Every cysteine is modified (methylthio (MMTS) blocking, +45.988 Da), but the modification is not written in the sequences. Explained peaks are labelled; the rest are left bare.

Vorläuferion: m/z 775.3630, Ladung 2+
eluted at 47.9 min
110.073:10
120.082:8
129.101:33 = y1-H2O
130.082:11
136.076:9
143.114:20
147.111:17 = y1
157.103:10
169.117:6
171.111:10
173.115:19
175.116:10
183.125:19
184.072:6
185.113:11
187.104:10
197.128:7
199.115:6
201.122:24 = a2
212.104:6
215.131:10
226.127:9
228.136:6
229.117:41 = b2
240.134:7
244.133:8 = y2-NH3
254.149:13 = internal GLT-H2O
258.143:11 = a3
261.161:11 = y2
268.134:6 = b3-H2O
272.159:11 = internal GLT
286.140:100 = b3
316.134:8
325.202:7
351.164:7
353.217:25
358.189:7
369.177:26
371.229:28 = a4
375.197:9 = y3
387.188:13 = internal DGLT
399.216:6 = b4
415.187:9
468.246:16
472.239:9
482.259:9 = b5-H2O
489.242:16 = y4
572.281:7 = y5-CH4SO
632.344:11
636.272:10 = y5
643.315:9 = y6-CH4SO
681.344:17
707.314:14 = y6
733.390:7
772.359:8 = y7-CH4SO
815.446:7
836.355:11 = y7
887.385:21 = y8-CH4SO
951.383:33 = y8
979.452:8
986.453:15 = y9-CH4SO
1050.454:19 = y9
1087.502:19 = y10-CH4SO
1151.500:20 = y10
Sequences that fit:
1. LDGLTVDEAM[Oxidation]NNNK	near certain
Monoisotopic mass: 1548.7090 Da | Intensity explained: 59% | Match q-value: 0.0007 | Residues whose order the peaks leave open: L1-D2

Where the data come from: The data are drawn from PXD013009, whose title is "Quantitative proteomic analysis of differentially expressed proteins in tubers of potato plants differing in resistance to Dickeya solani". The sample comes from Solanum tuberosum. Lyophilized tuber tissue solubilized in ammonium bicarbonate/SDS, acetone precipitated, Lys-C and trypsin digested; nanoACQUITY BEH C18 nano-LC (5-35% acetonitrile, 180 min) coupled to Q Exactive, data-dependent MS/MS. The sample: material: tuber tissue. Peptides were generated by digestion with trypsin. Data acquired on Q Exactive.